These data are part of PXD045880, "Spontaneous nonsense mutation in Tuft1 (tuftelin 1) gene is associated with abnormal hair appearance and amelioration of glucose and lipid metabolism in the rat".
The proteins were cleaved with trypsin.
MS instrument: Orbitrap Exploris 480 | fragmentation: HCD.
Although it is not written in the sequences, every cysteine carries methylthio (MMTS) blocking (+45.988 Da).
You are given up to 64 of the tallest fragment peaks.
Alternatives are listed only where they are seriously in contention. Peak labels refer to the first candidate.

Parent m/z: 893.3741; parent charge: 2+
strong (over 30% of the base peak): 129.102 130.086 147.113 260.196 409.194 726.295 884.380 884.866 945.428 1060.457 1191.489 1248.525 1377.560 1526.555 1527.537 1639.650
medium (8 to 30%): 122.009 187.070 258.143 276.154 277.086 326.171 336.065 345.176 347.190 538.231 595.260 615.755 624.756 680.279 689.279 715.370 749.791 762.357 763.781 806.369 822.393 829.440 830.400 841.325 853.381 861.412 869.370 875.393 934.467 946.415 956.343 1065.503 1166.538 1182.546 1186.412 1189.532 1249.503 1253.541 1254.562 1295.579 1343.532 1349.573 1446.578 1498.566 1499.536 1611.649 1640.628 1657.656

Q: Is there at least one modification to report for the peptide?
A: No, none to report.

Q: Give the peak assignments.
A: 147.113 = y(1); 260.196 = y(2); 409.194 = y(3); 538.231 = y(4); 595.260 = y(5); 726.295 = y(6); 841.325 = y(7); 956.343 = y(8); 1186.412 = y(10); 749.791 = y(13)²⁺; 345.176 = b(4); 715.370 = b(7); 830.400 = b(8); 945.428 = b(9); 1060.457 = b(10); 1191.489 = b(11); 1248.525 = b(12); 624.756 = b(12)²⁺; 1377.560 = b(13); 689.279 = b(13)²⁺; 1526.555 = b(14); 763.781 = b(14)²⁺; 1639.650 = b(15); 129.102 = y(1)-H2O; 130.086 = y(1)-NH3; 615.755 = b(12)-H2O²⁺; 680.279 = b(13)-H2O²⁺; 1498.566 = a(14); 1611.649 = a(15); 884.380 = precursor-H2O²⁺; 884.866 = precursor-NH3²⁺; 187.070 = internal GE; 258.143 = internal SLG

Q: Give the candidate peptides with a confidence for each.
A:
- SSLGVRDDDDMGECLK, 99%